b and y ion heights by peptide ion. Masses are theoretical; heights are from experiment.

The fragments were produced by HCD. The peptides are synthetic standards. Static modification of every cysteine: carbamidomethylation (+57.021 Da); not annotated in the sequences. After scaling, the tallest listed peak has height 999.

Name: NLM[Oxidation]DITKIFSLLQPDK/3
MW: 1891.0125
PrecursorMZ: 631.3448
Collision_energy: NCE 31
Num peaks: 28
147.113 200 y1
180.100 50 y3^2
228.134 210 b2
262.140 80 y2
300.671 10 y5^2
359.193 999 y3
375.170 70 b3
416.715 20 b7^2
474.263 20 y8^2
487.251 120 y4
490.197 70 b4
594.853 50 y10^2
600.335 200 y5
603.281 60 b5
645.377 50 y11^2
701.919 30 y12^2
704.328 60 b6
713.419 100 y6
759.432 120 y13^2
800.451 280 y7
832.423 40 b7
832.950 190 y14^2
889.492 20 y15^2
945.507 50 b8
947.520 230 y8
1060.604 100 y9
1188.699 30 y10
1289.746 30 y11

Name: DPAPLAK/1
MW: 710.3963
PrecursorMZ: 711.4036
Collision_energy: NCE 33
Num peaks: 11
147.113 50 y1
213.087 80 b2
218.150 230 y2
284.124 150 b3
331.234 30 y3
381.177 110 b4
428.287 999 y4
494.261 60 b5
499.324 120 y5
565.298 100 b6
596.377 629 y6

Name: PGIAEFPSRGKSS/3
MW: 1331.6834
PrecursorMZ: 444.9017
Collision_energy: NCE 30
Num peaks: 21
106.050 100 y1
155.081 799 b2
193.082 160 y2
268.166 250 b3
339.203 150 b4
359.696 420 y7^2
378.198 20 y4
433.230 529 y8^2
468.245 260 b5
497.751 120 y9^2
533.270 559 y10^2
570.812 50 b11^2
589.812 120 y11^2
614.328 40 b12^2
615.314 60 b6
618.323 370 y12^2
621.331 140 y6
718.384 999 y7
865.453 290 y8
994.495 140 y9
1065.532 160 y10

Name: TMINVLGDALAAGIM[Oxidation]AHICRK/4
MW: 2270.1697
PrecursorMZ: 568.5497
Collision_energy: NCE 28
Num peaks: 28
147.113 10 y1
233.095 100 b2
346.180 20 b3
391.539 20 y10^3
415.218 20 y11^3
452.913 30 y12^3
460.222 20 b4
463.245 30 y3
466.234 40 y7^2
522.776 80 y8^2
551.286 500 y9^2
559.291 210 b5
576.329 40 y4
586.805 649 y10^2
622.324 999 y11^2
672.375 40 b6
678.866 240 y12^2
713.388 30 y5
714.384 100 y13^2
771.898 40 y14^2
784.425 50 y6
800.408 280 y15^2
844.423 100 b8
856.950 70 y16^2
906.485 40 y17^2
915.460 250 b9
931.460 30 y7
1028.544 40 b10

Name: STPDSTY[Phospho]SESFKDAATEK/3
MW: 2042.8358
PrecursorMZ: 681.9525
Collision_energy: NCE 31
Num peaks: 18
147.113 307 y1
189.087 359 b2
276.155 51 y2
377.203 154 y3
401.167 51 b4
448.240 51 y4
498.753 179 y9^2
519.277 179 y5
634.304 256 y6
728.306 179 y12^2
762.399 205 y7
778.829 282 y13^2
822.345 973 y14^2
879.859 923 y15^2
909.468 51 y8
928.385 999 y16^2
996.500 179 y9
1212.574 77 y11